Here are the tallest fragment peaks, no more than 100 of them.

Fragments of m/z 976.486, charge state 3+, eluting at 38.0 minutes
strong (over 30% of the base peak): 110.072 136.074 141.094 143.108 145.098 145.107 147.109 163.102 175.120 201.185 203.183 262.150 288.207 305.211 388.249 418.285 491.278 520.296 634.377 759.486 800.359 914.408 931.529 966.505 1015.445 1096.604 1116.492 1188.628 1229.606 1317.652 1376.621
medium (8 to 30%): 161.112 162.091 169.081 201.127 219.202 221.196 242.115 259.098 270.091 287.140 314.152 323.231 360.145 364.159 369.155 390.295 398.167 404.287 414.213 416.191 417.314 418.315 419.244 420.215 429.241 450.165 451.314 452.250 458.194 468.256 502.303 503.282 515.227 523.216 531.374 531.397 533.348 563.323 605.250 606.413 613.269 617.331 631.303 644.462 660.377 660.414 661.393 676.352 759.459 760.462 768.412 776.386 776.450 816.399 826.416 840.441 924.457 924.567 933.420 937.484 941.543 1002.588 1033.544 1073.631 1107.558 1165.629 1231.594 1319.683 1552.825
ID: [iTRAQ8plex]-IIIDSNNNPEHFLTTNPYYDSR [90%]
Modified residues: an iTRAQ 8-plex tag on the N-terminus; Theoretical neutral mass: 2926.4404 Da; Matched intensity: 24%; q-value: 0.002; Order not fixed by the main ion series: I1-I2, S5-H11, F12-L13, P17-D20
Fragment matches: y2 262.150; y6 800.359; y1 175.120; y9 1116.492; imm. H 110.072; imm. Y 136.074; b4 759.486; tag ion 305.211; y11 1376.621; y7 914.408; y8 1015.445; b2 531.374; b3 644.462; a1 390.295; internal-PEH 364.159; y4-NH3 523.216; y3-NH3 360.145

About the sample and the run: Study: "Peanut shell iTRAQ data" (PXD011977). Sample origin: Arachis hypogaea. The sample: run type: fraction series; material: shell; extract: high-pH reversed-phase peptide fraction; itraq channels: mixed treatment conditions. The peptides result from digestion with trypsin. Instrument = TripleTOF 5600.